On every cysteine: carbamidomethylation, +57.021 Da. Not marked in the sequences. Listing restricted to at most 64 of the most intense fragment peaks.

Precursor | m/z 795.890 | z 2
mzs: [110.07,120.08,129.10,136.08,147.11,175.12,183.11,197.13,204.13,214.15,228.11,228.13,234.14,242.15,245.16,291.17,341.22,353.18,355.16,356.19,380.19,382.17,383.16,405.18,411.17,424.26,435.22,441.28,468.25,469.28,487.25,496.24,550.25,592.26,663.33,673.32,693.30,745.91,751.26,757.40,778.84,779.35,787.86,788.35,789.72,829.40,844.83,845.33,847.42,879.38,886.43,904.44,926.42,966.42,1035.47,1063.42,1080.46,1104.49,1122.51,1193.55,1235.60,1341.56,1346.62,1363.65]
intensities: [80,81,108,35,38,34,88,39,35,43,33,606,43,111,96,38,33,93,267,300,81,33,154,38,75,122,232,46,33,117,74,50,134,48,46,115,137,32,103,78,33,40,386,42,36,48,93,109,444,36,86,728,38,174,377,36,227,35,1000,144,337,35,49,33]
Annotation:
* 147.11 = y1+ +K
* 204.13 = y2+ +G
* 291.17 = y3+ +S
* 435.22 = y5+ +GS
* 550.25 = y6+ +D
* 663.33 = y7+ +L
* 847.42 = y9+ +PS
* 904.44 = y10+ +G
* 1035.47 = y11+ +M
* 1122.51 = y12+ +S
* 1235.60 = y13+ +I
* 1363.65 = y14+ +Q
* 228.13 = b3+ +GAV
* 356.19 = b4+ +Q
* 469.28 = b5+ +I
* 129.10 = y1-H2O+
* 829.40 = y9-H2O+
* 886.43 = y10-H2O+
* 1104.49 = y12-H2O+
* 1346.62 = y14-NH3+
* 673.32 = y14-H2O++
* 441.28 = a5+
* 214.15 = internal QI-CO
* 242.15 = internal QI
* 341.22 = internal VQI
Candidate peptides:
1) GAVQISMGPSLDGSSGK | high
Mods: none
Calculated mass: 1589.7719 Da
Intensity explained: 60%
Backbone bonds with an ion: 12 of 16
From protein: Cyclic AMP-dependent transcription factor ATF-6 beta (ATF6B, Q99941)
Location: 219-235
Protein's organism: Homo sapiens

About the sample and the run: Sample source (organism): Homo sapiens. MS2 fragmentation method: HCD.